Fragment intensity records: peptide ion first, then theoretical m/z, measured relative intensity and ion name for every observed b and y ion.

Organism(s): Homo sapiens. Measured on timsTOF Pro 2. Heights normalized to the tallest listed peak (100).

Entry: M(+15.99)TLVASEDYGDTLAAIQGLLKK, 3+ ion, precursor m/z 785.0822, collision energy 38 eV
(249.090 39) "b2"; (362.174 56) "b3"; (461.243 22) "b4"; (532.280 74) "b5"; (558.397 56) "y5"; (578.377 100) "y11 2+";
(745.932 84) "y14 2+"; (799.540 35) "y7"; (867.967 22) "y16 2+"; (870.577 52) "y8"; (911.483 69) "y17 2+"; (941.614 26) "y9";
(947.002 83) "y18 2+"; (996.536 79) "y19 2+"; (1053.078 54) "y20 2+"; (1054.698 40) "y10"; (1155.746 35) "y11"; (1270.773 28) "y12";
(1299.541 35) "b12"; (1327.794 24) "y13"

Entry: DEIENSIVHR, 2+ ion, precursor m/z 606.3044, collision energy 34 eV
(245.077 52) "b2"; (312.178 59) "y2"; (411.246 49) "y3"; (524.330 51) "y4"; (611.362 100) "y5"; (725.405 66) "y6";
(854.448 84) "y7"; (967.532 45) "y8"; (1037.490 45) "b9"

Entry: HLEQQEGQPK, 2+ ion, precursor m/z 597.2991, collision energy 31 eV
(244.166 100) "y2"; (429.246 72) "y4"; (636.310 92) "b5"; (765.353 32) "b6"; (943.448 57) "y8"; (950.433 67) "b8";
(1056.532 36) "y9"